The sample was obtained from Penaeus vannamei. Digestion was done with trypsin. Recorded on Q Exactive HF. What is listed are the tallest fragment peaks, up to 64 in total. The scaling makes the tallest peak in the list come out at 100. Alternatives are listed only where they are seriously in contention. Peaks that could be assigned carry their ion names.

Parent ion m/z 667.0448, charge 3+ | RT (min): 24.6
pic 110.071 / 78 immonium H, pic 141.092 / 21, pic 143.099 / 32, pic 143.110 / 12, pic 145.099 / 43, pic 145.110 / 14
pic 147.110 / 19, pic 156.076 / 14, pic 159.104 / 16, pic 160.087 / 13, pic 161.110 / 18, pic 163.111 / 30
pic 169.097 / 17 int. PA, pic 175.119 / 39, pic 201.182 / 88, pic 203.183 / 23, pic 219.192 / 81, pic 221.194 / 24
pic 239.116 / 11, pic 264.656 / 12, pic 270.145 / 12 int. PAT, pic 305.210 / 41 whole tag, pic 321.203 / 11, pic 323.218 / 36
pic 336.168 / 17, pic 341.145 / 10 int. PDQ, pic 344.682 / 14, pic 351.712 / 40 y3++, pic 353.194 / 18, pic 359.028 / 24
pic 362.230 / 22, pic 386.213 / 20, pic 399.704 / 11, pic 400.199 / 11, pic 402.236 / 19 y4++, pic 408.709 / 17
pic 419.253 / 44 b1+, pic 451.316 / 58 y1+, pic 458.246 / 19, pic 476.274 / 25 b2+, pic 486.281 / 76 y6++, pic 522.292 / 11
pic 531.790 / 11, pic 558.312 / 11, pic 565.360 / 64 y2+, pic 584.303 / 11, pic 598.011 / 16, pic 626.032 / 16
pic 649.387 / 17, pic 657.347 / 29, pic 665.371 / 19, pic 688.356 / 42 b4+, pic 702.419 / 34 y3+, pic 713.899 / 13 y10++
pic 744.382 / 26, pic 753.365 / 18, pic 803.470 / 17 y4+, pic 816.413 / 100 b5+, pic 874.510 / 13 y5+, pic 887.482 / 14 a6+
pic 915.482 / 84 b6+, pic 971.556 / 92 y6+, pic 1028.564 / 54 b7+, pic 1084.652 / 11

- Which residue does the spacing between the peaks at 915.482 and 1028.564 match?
  Difference 113.082, in line with leucine or isoleucine (L/I) (residue mass 113.084).

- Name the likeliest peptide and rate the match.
  (itraq8)-NGPDQVLPATHNK(itraq8) (confidence 99%)